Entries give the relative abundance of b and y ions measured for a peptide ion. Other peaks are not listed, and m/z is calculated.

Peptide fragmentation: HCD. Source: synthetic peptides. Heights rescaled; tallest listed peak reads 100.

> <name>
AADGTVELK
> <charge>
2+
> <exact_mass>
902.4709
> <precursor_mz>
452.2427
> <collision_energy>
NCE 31
m/z|rel. int.|ion
143.081|50|b2
147.113|18|y1
258.108|7|b3
260.197|18|y2
389.239|9|y3
488.308|12|y4
589.356|7|y5
646.377|38|y6
761.404|100|y7
832.441|17|y8

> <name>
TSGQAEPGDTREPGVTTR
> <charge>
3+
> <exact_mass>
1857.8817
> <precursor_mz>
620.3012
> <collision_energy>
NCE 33
m/z|rel. int.|ion
175.119|5|y1
189.087|13|b2
374.167|3|b4
445.204|3|b5
508.778|38|y9(2+)
574.247|3|b6
630.357|4|y6
643.328|100|y12(2+)
707.850|23|y13(2+)
743.368|58|y14(2+)
807.398|10|y15(2+)
835.908|39|y16(2+)
879.424|8|y17(2+)

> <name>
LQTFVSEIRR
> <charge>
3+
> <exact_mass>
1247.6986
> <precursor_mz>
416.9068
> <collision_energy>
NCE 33
m/z|rel. int.|ion
175.119|29|y1
222.656|6|y3(2+)
242.150|13|b2
330.693|7|y5(2+)
380.227|14|y6(2+)
444.304|3|y3
453.761|18|y7(2+)
504.285|100|y8(2+)
568.315|30|y9(2+)
660.379|8|y5
759.447|4|y6
906.516|2|y7

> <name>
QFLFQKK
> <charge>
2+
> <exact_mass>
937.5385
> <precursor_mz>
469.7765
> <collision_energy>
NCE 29
m/z|rel. int.|ion
147.113|42|y1
275.208|39|y2
275.671|5|y4(2+)
276.134|38|b2
332.213|28|y5(2+)
389.218|17|b3
396.724|7|b6(2+)
403.266|26|y3
405.747|7|y6(2+)
536.287|3|b4
550.335|100|y4
663.419|78|y5
792.440|9|b6
810.487|17|y6

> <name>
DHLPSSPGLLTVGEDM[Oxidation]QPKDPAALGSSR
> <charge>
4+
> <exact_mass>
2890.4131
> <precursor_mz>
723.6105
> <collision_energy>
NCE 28
m/z|rel. int.|ion
175.119|2|y1
253.093|24|b2
262.151|1|y2
349.183|1|y3
366.177|33|b3
379.711|1|y8(2+)
396.188|6|b8(2+)
406.204|8|y4
452.730|13|b9(2+)
463.230|1|b4
509.272|7|b10(2+)
519.289|4|y5
549.799|4|y11(2+)
559.796|8|b11(2+)
590.326|4|y6
591.953|2|y17(3+)
613.828|1|y12(2+)
637.294|10|b6
661.363|1|y7
687.346|12|y13(2+)
744.360|1|b21(3+)
744.859|9|y14(2+)
752.383|1|y22(3+)
758.416|34|y8
791.368|30|b8
809.380|10|y15(2+)
837.891|100|y16(2+)
873.442|6|y9
887.425|33|y17(2+)
904.452|34|b9
906.441|16|b27(3+)
937.949|38|y18(2+)
994.491|9|y19(2+)
1001.537|1|y10
1017.536|8|b10
1079.544|1|y21(2+)
1098.590|18|y11
1118.584|3|b11
1226.649|1|y12

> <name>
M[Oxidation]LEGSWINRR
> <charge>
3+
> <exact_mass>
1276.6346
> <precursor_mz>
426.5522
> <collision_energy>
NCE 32
m/z|rel. int.|ion
175.119|25|y1
223.135|3|y3(2+)
261.127|6|b2
279.677|8|y4(2+)
331.220|2|y2
372.717|12|y5(2+)
390.169|2|b3
416.233|9|y6(2+)
444.744|80|y7(2+)
509.265|100|y8(2+)
558.347|3|y4
565.807|40|y9(2+)
831.458|1|y6
888.480|4|y7

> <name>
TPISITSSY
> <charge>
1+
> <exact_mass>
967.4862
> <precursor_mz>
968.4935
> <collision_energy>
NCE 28
m/z|rel. int.|ion
182.081|3|y1
199.108|18|b2
269.113|12|y2
312.192|44|b3
356.145|10|y3
399.224|100|b4
457.193|18|y4
512.308|67|b5
570.277|8|y5
613.356|64|b6
657.309|15|y6
700.388|15|b7
770.393|2|y7
787.420|11|b8
867.446|10|y8

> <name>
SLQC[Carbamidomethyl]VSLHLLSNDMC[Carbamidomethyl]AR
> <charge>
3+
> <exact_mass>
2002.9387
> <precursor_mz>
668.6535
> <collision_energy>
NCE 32
m/z|rel. int.|ion
175.119|36|y1
201.123|59|b2
246.156|7|y2
329.182|15|b3
406.187|17|y3
463.232|9|b8(2+)
489.213|6|b4
537.227|46|y4
588.281|3|b5
608.782|39|y10(2+)
652.254|11|y5
665.324|9|y11(2+)
708.840|25|y12(2+)
758.374|27|y13(2+)
766.297|24|y6
838.389|60|y14(2+)
853.329|100|y7
902.419|30|y15(2+)
966.413|71|y8
1038.540|5|b9
1079.497|60|y9
1151.624|7|b10
1216.556|31|y10
1329.640|4|y11
1416.672|8|y12

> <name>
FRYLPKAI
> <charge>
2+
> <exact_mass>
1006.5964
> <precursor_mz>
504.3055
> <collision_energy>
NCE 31
m/z|rel. int.|ion
132.102|15|y1
203.139|27|y2
290.666|3|b4(2+)
304.177|5|b2
331.234|3|y3
339.192|11|b5(2+)
403.240|9|b6(2+)
428.287|8|y4
438.758|76|b7(2+)
467.240|10|b3
580.324|100|b4
677.377|4|b5
704.434|1|y6
805.472|53|b6
876.509|8|b7